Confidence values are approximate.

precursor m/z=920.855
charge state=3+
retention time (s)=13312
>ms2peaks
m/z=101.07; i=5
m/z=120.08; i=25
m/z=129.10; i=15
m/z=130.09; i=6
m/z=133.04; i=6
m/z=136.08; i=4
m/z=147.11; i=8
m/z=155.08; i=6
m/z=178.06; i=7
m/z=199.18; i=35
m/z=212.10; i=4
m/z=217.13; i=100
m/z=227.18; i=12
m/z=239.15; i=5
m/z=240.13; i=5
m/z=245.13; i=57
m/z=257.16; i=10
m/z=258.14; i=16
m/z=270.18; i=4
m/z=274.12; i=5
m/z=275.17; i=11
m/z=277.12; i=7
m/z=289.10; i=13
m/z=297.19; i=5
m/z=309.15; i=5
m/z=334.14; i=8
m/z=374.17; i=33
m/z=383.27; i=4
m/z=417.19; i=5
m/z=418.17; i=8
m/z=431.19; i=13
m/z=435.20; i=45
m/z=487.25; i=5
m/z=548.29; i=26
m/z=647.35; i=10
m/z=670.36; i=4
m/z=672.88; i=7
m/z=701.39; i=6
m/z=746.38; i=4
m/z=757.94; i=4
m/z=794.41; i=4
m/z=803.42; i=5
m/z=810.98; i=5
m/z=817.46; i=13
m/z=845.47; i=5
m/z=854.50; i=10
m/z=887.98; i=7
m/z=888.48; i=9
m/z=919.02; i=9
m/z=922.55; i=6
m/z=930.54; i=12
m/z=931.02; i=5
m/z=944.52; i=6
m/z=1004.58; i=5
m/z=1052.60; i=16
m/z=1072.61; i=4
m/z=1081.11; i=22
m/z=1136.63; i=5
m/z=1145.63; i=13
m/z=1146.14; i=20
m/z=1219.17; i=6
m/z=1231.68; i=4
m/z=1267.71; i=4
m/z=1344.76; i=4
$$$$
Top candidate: LLPFEGPGLESPRPNIILGLVIC(cam)QK
Probability: 0.99
PTMs: carbamidomethylation on C23 | Elemental formula: C127H210N32O34S | Calculated mass: 2759.5408 Da | Protein: Death-inducer obliterator 1 (DIDO1, Q9BTC0) | Protein positions: 1174-1198 | Organism: Homo sapiens | Residues whose order the peaks leave open: P7-L9, P12-I17, G19-L20
Peak assignments: 101.07 [imm(Q)], 120.08 [imm(F)], 129.10 [y1-H2O], 130.09 [y1-NH3], 133.04 [imm(C(cam))], 147.11 [y1], 155.08 [int. GP], 199.18 [a2], 212.10 [int. PN], 217.13 [int. PF-CO], 227.18 [b2], 245.13 [int. PF], 257.16 [y2-H2O], 258.14 [y2-NH3], 270.18 [int. GLV], 274.12 [int. IC(cam)], 275.17 [y2], 277.12 [int. FE], 289.10 [int. C(cam)Q], 334.14 [int. FEG], 374.17 [int. PFE], 383.27 [int. LGLV], 417.19 [y3-H2O], 418.17 [y3-NH3], 431.19 [int. PFEG], 435.20 [y3], 487.25 [int. LPFE], 548.29 [y4], 647.35 [y5], 794.41 [b15-NH3^2], 810.98 [y14^2], 817.46 [y7], 845.47 [y23^3], 854.50 [y15^2], 919.02 [y16^2], 930.54 [y8], 1052.60 [y19^2], 1072.61 [y20-NH3^2], 1081.11 [y20^2], 1136.63 [y21-H2O^2], 1145.63 [y21^2], 1146.14 [y21^2 isotope], 1219.17 [y22^2]

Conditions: The sample was sourced from Homo sapiens. Conditions of this sample: material: peripheral blood mononuclear cells; treatment: inflammatory stimulation; extract: nuclear proteins; method: Q Exactive LC-MS/MS. Digestion: trypsin. The spectra were recorded with HCD fragmentation.